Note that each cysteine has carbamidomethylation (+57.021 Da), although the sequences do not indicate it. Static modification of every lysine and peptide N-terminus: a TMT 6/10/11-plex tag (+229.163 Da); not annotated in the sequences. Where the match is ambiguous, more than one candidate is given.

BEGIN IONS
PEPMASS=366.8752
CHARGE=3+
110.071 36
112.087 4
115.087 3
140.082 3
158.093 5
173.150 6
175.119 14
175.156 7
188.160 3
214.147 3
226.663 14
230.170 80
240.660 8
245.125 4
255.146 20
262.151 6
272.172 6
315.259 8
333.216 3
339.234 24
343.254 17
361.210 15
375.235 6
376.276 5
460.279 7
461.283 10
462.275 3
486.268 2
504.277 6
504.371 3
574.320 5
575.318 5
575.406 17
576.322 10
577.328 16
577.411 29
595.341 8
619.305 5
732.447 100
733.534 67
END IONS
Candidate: IHDELSR
Certainty: 0.99
PTMs: only the fixed ones | Precursor mass error: +0.5 ppm | Intensity explained: 38% | Backbone bonds with an ion: 6 of 6 | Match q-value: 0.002 | Precursor neutral mass: 1097.604 Da | Order not fixed by the main ion series: none
Matched peaks: {"175.119": "y1+", "262.151": "y2+", "375.235": "y3+", "504.277": "y4+", "619.305": "y5+", "343.254": "b1+", "240.660": "b2++", "595.341": "b3+", "158.093": "y1-NH3+", "245.125": "y2-NH3+", "486.268": "y4-H2O+", "577.328": "b3-H2O+", "315.259": "a1+", "110.071": "immonium H", "112.087": "immonium R-NH3", "230.170": "tag ion"}

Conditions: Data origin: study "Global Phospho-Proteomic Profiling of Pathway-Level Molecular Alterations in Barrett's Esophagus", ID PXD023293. Organism: Homo sapiens. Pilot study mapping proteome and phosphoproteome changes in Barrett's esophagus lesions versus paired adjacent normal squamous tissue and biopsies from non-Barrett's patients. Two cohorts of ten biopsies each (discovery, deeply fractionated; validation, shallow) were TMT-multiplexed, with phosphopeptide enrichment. The digest was prepared with trypsin. The spectra were recorded on Q Exactive HF-X. Note that fragments of known charge are reported as if singly charged.